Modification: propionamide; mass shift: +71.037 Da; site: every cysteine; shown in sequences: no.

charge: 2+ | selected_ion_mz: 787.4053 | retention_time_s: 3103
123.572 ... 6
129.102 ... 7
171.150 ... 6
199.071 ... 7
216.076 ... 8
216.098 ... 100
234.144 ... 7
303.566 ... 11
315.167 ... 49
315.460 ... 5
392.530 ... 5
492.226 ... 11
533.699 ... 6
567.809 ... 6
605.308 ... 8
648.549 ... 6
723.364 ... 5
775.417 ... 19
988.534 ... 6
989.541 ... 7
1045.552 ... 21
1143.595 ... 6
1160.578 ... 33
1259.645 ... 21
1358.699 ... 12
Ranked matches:
  SQVVDGGGVGIIEESK	confident, 99%
Modifications: none
Formula: C66H112N18O26
Intensity explained: 81%
Bonds covered: 9 of 15
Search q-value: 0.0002
Observed mass: 1572.796 Da
Fragment matches: 129.10 is y1-H2O, 199.07 is b2-NH3, 216.10 is b2, 234.14 is y2, 315.17 is b3, 492.23 is y4, 605.31 is y5, 775.42 is y7, 988.53 is y10, 989.54 is y10 M+1, 1045.55 is y11, 1160.58 is y12, 1259.65 is y13, 1358.70 is y14

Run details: Taxon: Bos taurus. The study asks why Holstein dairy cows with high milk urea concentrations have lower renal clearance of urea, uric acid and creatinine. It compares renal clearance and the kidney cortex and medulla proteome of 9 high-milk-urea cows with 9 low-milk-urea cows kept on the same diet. Conditions of this sample: strain: German Holstein; material: kidney cortex and medulla; medium: total mixed ration, 15% crude protein. Proteolysis was carried out with trypsin. Run on Q Exactive HF.